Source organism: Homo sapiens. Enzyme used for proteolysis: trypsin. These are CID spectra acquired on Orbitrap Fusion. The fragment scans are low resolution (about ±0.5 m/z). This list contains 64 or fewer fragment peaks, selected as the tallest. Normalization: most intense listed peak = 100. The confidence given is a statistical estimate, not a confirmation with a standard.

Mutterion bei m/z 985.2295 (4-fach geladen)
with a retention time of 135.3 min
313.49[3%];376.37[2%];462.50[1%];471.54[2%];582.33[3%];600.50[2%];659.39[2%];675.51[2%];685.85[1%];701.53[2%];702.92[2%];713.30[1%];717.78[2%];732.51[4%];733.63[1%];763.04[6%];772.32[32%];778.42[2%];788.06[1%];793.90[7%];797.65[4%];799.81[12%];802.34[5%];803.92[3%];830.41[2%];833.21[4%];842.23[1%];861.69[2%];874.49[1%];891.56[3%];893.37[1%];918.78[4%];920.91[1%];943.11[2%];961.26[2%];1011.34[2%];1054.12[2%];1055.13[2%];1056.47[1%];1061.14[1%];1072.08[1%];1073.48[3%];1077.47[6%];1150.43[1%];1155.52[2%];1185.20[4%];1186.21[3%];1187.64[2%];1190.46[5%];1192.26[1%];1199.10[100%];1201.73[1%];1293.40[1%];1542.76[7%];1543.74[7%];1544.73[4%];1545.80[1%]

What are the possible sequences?
(ac)-MYNMMETELK(tmt)PPGPQQTSGGGGGNSTAAAAGGNQK(tmt)
How sure: almost certain
Alternatives: none

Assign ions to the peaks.
y1 at 376.37; y4 at 675.51; y5 at 732.51; y17++ at 802.34; y25+++ at 799.81; b4 at 582.33; b5 at 713.30; b10 at 1542.76; b10++ at 772.32; y5 iso1 at 733.63; b10 iso1 at 1543.74

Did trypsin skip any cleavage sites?
Zero missed sites.

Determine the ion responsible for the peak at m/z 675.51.
The ion observed at m/z 675.51 is y4. It represents the last 4 residues (GNQK), charge 1+.

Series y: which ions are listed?
y1, y4, y5, y17 and y25.

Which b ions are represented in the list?
b4, b5 and b10.